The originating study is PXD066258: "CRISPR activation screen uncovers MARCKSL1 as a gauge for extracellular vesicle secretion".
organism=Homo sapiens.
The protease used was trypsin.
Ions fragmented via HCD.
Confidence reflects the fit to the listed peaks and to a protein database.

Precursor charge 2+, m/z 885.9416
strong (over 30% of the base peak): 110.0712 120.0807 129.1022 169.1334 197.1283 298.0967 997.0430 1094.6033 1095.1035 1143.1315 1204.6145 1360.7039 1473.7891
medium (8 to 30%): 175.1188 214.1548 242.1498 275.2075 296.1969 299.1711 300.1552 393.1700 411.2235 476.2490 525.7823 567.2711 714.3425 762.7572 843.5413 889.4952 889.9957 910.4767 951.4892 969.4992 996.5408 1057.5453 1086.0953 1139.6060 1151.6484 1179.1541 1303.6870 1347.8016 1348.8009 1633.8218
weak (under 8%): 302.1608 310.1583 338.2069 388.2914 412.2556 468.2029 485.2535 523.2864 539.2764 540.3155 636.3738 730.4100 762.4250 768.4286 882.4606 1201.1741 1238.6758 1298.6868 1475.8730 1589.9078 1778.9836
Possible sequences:
1. HC[+57.0215]LGVFFPVFAYASR, probability 0.99
Modifications: carbamidomethylation on C2
Theoretical neutral mass: 1769.8712 Da
Protein match: Condensin complex subunit 3 (NCAPG, Q9BPX3)
Protein's organism: Homo sapiens
Order taken from the database: P8-S14
Ion assignments: 110.0712 = imm(H) | 120.0807 = imm(F) | 175.1188 = y(1) | 298.0967 = b(2) | 393.1700 = b(3)-18 | 468.2029 = b(4) | 539.2764 = a(5) | 567.2711 = b(5) | 714.3425 = b(6) | 910.4767 = y(8) | 1303.6870 = y(11) | 1360.7039 = y(12) | 1473.7891 = y(13) | 1633.8218 = y(14)